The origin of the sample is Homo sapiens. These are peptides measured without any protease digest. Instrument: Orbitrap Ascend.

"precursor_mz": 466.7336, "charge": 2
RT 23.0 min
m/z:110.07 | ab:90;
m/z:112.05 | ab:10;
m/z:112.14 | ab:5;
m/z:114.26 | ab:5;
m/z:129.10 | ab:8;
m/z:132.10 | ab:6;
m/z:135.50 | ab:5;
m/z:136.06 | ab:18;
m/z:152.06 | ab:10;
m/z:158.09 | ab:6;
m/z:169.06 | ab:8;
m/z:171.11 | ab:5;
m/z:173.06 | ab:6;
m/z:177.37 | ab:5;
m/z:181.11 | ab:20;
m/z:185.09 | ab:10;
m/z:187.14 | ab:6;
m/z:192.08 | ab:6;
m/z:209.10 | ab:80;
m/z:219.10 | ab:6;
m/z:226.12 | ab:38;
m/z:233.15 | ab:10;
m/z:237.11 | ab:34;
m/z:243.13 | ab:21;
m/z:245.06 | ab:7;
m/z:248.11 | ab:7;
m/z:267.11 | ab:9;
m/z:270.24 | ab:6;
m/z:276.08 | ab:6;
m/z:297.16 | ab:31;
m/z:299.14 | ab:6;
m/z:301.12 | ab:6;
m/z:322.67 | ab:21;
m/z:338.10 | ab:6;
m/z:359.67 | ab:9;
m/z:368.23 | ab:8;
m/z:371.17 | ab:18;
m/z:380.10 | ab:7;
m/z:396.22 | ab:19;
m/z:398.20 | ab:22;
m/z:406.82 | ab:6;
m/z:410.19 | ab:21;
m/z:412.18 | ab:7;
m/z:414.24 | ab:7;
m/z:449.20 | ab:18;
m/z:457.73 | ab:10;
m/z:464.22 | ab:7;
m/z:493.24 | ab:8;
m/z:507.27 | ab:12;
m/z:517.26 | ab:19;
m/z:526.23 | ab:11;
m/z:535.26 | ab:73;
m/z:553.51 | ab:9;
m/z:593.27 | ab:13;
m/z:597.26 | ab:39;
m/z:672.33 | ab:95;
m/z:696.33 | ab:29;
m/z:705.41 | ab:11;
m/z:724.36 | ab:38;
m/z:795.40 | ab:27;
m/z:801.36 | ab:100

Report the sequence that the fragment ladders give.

For precursor m/z 466.7336 and charge 2+: neutral mass 931.453 Da.

y series, C-terminal residue first, counted from water plus a proton (19.018):
y1 132.10: +113.08 = L/I
y3 398.20: +266.10 = a gap (could be E + H, in either order)
y ion 724.36: +326.16 = a gap (residues unknown)
y ion 795.40: +71.04 = A
Beyond the last y ion, up to the whole peptide (MH+): 137.06 = H

The b series is read from the N-terminus and starts from a proton (1.007):
b2 209.10: +208.09 = a gap (could be A + H, in either order)
b ion 464.22: +255.12 = a gap (residues unknown)
b ion 535.26: +71.04 = A
b ion 672.33: +137.07 = H
b ion 801.36: +129.03 = E
Last b ion to MH+ minus water: 113.09 = L/I

These singly charged ions give only part of the sequence: HA{255.12}AHEL. Leu and Ile weigh the same, so both are written L.

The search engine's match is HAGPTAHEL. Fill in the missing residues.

GPT weighs 255.122, for the gap of 255.12.
The whole peptide comes to 931.451 Da, against 931.453 measured.

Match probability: 0.99
Matched peaks:
110.07 → immonium H
132.10 → y1
181.11 → a2
209.10 → b2
226.12 → y4-H2O 2+
243.13 → y2-H2O
248.11 → b3-H2O
267.11 → internal-HE
398.20 → y3
457.73 → precursor-H2O 2+
464.22 → b5
507.27 → a6
517.26 → b6-H2O
535.26 → b6
672.33 → b7
724.36 → y7
795.40 → y8
801.36 → b8